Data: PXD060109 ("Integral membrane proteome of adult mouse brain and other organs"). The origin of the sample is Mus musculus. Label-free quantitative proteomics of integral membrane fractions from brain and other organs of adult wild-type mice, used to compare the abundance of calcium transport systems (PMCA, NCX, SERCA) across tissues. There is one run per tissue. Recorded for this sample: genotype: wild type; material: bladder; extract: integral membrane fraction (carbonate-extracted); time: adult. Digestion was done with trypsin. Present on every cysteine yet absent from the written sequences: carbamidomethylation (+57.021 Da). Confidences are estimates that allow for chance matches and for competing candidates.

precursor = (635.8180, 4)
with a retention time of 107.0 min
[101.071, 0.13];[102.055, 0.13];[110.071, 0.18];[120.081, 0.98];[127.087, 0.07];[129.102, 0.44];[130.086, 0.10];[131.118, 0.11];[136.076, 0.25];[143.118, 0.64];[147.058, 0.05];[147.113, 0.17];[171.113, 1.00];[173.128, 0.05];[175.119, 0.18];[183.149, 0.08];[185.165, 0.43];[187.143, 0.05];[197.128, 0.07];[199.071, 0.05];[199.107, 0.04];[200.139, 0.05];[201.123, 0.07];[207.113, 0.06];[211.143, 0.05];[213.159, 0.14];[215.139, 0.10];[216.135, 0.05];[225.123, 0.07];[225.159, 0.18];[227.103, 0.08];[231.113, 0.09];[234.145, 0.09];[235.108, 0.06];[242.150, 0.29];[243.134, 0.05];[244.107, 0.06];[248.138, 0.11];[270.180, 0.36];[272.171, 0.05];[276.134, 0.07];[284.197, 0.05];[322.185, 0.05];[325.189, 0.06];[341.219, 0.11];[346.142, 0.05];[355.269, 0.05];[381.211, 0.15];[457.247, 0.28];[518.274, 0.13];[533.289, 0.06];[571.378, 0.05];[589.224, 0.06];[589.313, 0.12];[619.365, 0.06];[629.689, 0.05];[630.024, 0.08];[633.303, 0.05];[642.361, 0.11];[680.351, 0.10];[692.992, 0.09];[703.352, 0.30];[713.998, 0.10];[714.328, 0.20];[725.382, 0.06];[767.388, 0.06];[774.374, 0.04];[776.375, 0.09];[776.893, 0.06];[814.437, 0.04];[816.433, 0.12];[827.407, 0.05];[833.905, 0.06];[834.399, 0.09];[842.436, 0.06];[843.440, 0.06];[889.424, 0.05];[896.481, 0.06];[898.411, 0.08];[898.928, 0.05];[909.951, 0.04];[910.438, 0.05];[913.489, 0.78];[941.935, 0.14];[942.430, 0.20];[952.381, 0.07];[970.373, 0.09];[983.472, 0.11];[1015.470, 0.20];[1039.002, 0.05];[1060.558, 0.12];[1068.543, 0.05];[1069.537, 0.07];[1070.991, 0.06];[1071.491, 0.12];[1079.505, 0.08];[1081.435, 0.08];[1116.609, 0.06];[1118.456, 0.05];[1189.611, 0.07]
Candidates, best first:
* VAVIQFSEDSKM[+15.9949]EFPLNAHFSK (99%)
Formula: C115H174N28O35S
Error: +0.5 ppm
Bonds covered: 18 of 21
Species: Mus musculus
Fragment assignments: immonium Q 101.071, immonium E 102.055, immonium H 110.071, immonium F 120.081, y(1)-H2O 129.102, y(1)-NH3 130.086, a(2) 143.118, y(1) 147.113, b(2) 171.113, int. PL-CO 183.149, int. VI-CO 185.165, int. FS-CO 207.113, int. PL 211.143, int. VI 213.159, y(2)-H2O 216.135, y(2) 234.145, int. FS 235.108, int. IQ 242.150, int. QF-CO 248.138, b(3) 270.180, int. QF 276.134, int. AVI 284.197, int. PLN 325.189, int. VIQ 341.219, y(3) 381.211, y(8) 2+ 457.247, y(4) 518.274, y(5) 589.313, int. PLNAHF 680.351, y(6) 703.352, y(13)-H2O 2+ 767.388, y(13) 2+ 776.375, y(7) 816.433, y(14) 2+ 833.905, y(14) 2+ M+1 834.399, y(15)-H2O 2+ 889.424, y(15) 2+ 898.411, b(16)-H2O 2+ 910.438, y(8) 913.489, y(16) 2+ 941.935, y(16) 2+ M+1 942.430, y(17)-CH4SO 2+ 983.472, y(17) 2+ 1015.470, y(9) 1060.558, y(18)-NH3 2+ 1070.991, y(18)-NH3 2+ M+1 1071.491, y(18) 2+ 1079.505, y(10) 1189.611